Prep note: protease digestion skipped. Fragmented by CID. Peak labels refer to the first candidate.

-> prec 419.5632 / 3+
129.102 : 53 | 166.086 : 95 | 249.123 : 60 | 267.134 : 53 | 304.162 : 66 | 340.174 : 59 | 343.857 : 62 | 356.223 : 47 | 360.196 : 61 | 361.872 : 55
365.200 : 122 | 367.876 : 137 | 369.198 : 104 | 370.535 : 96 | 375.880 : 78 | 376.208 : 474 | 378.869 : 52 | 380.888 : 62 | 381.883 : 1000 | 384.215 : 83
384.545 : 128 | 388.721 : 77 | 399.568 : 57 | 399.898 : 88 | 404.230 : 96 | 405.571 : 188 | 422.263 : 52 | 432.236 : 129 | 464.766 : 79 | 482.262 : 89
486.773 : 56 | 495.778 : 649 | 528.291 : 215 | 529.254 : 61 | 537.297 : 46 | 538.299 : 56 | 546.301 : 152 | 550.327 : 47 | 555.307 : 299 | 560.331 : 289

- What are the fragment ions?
  166.086: y1 | 249.123: y2-18 | 267.134: y2 | 340.174: y6-18(2+) | 432.236: b4 | 482.262: y4 | 486.773: b9-18(2+) | 495.778: b9(2+) | 537.297: b10-18(2+) | 546.301: b10(2+) | 560.331: b5

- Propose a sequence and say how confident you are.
  GRFAKSQSKTF (confident, 99%)

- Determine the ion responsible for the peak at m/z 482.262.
  The ion observed at m/z 482.262 is y4. It represents the last 4 residues (SKTF), charge 1+.